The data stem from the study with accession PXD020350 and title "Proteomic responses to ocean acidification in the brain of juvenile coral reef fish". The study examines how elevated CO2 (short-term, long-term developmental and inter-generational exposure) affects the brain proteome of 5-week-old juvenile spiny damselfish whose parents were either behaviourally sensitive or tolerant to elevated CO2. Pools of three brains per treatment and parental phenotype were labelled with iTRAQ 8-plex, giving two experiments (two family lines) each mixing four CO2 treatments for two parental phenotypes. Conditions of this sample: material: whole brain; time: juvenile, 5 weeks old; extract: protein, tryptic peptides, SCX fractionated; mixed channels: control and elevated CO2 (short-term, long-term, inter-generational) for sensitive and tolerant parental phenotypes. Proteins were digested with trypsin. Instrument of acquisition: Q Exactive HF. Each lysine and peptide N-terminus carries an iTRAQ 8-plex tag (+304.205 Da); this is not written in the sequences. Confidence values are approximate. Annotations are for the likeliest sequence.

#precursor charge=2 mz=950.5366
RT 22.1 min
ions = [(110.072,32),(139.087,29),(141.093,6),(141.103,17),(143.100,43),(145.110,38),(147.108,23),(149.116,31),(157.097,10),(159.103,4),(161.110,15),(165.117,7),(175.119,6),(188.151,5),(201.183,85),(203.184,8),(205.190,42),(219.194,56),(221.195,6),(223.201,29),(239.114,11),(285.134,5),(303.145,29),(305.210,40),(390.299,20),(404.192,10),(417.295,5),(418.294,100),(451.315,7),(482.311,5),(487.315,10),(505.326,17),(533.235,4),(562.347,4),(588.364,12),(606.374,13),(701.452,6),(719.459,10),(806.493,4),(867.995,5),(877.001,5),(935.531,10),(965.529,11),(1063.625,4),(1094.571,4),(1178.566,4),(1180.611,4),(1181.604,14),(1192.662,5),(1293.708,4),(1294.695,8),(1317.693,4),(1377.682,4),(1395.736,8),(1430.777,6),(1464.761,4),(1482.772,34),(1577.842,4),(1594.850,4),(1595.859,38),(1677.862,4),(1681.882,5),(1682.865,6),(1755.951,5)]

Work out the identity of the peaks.
mz,ion
110.072,imm H
285.134,y2-H2O
303.145,y2
305.210,cleaved tag
390.299,a1
404.192,y3
418.294,b1
487.315,b2-H2O
505.326,b2
533.235,y4
588.364,b3-H2O
606.374,b3
701.452,b4-H2O
719.459,b4
806.493,b5
867.995,b10^2+
935.531,b6
965.529,y5
1094.571,y6
1181.604,y7
1294.695,y8
1395.736,y9
1464.761,y10-H2O
1482.772,y10

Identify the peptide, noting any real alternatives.
ISTISEKETHF
Reliability: 99%

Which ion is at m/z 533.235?
The peak at m/z 533.235 belongs to y4, i.e. the last 4 residues (ETHF), charge 1+.

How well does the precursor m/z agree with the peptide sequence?
The calculated value is m/z 950.5354, and the resulting error is +1.2 ppm.

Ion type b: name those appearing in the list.
b1, b2, b3, b4, b5, b6 and b10.

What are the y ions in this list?
y2, y3, y4, y5, y6, y7, y8, y9 and y10.